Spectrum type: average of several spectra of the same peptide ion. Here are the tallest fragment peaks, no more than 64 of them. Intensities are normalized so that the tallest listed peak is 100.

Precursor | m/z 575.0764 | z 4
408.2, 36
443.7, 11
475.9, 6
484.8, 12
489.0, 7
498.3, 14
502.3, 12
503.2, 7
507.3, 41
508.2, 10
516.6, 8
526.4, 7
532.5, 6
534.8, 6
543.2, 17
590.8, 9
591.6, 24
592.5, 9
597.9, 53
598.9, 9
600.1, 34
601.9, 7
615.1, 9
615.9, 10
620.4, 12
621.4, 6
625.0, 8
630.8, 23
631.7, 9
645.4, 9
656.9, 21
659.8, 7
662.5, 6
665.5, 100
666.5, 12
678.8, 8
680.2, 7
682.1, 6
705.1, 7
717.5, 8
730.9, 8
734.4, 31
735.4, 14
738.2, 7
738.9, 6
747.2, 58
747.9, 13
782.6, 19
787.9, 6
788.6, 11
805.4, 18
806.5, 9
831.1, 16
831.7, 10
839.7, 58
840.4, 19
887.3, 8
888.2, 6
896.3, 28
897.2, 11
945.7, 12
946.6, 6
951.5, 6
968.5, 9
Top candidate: QKHPTIPIGLLMYANLVFNK - 99%
Elemental formula: C108H173N27O26S
Share of listed intensity explained: 56%
Bond coverage: 7 of 19
Order taken from the database: Q1-L11, F18-K20
Ion assignments: {"665.5": "b12++", "747.2": "b13++", "839.7": "b15++", "597.9": "b16+++", "507.3": "y4", "408.2": "y3", "600.1": "b11++", "734.4": "y6", "896.3": "b16++", "782.6": "b14++", "805.4": "y7", "735.4": "y6 M+1", "620.4": "y5", "484.8": "y8++", "945.7": "b17++", "508.2": "y4 M+1", "806.5": "y7 M+1", "968.5": "y8", "621.4": "y5 M+1", "951.5": "y8-NH3"}

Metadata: The biological material was derived from Escherichia coli. Fragmented using CID. Expect fragment mass errors of up to 0.5 m/z.